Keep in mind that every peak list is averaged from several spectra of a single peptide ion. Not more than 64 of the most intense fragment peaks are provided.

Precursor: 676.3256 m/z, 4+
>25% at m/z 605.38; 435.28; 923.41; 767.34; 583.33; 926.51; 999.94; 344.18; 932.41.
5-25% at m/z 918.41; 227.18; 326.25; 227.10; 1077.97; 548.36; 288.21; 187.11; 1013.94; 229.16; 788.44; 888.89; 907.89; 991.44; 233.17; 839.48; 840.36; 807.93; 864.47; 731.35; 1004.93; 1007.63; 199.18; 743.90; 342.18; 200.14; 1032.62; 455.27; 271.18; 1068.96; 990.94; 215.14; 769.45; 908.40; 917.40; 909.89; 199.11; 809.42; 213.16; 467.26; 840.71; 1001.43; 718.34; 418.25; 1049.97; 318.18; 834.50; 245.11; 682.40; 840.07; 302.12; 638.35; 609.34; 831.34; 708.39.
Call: ALLTESQPWWPADWGSYAGLFIR and a potassium ion in place of a proton (+37.956 Da), position not fixed by the fragments, probability 0.90
Protein: Catalase-peroxidase (katG, P13029)
Position in protein: 80-102
Protein's organism: Escherichia coli
Assignments: y_5 at 605.38, y_3 at 435.28, LTE internal at 344.18, y_4 at 548.36, y_2 at 288.21, y_7 at 839.48, y_2-NH3 at 271.18, y_3-NH3 at 418.25, GLF internal at 318.18

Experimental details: Sample from Escherichia coli. The fragments were produced by HCD.